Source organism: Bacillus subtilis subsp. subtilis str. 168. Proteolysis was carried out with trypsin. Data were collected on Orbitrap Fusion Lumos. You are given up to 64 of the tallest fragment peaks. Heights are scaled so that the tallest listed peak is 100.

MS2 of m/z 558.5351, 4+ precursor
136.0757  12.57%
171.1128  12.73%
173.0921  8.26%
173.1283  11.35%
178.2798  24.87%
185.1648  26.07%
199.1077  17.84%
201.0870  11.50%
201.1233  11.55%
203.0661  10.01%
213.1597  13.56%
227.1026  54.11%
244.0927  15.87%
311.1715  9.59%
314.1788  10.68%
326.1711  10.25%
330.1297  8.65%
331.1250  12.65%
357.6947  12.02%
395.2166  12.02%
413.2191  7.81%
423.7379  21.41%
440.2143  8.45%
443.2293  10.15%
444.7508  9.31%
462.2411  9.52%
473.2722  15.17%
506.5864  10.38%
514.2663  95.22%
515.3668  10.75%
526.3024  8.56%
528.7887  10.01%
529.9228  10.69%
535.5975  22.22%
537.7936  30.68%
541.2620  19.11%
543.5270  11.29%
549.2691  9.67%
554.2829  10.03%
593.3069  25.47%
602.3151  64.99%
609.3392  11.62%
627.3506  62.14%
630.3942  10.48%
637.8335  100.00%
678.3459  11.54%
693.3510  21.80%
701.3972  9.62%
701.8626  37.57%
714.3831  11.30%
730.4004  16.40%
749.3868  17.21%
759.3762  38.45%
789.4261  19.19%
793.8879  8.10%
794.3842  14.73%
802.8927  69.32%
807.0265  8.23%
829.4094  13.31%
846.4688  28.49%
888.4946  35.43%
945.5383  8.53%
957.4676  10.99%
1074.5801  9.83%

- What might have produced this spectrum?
  TPPFAISDQAEEVSEDVRLK 95%

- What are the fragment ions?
  171.1128: a2 | 173.0921: AE-CO internal | 173.1283: IS-CO internal | 199.1077: b2 | 201.0870: AE internal | 201.1233: IS internal | 203.0661: SD internal | 244.0927: DQ internal | 330.1297: AEE internal | 331.1250: SDQ internal | 413.2191: PPFA internal | 423.7379: y7++ | 443.2293: b4 | 473.2722: y8++ | 506.5864: y13+++ | 514.2663: b5 | 515.3668: y4 | 526.3024: PPFAI internal | 528.7887: y9-H2O++ | 535.5975: y14+++ | 537.7936: y9++ | 554.2829: precursor-NH3++++ | 593.3069: y10-H2O++ | 602.3151: y10++ | 609.3392: b6-H2O | 627.3506: b6 | 630.3942: y5 | 637.8335: y11++ | 678.3459: y18+++ | 693.3510: y12-NH3++ | 701.8626: y12++ | 714.3831: b7 | 759.3762: y13++ | 793.8879: y14-H2O++ | 794.3842: y14-NH3++ | 802.8927: y14++ | 829.4094: b8 | 846.4688: y7 | 945.5383: y8 | 957.4676: b9 | 1074.5801: y9

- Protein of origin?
  Aspartate--tRNA(Asp/Asn) ligase (aspS, O32038), residues 110 to 129.

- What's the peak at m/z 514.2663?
  What appears at m/z 514.2663 is b5, namely the first 5 residues (TPPFA), charge 1+.

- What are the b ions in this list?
  b2, b4, b5, b6, b7, b8 and b9.

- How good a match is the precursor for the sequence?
  The calculated m/z comes out at 558.5352, for an error of -0.2 ppm.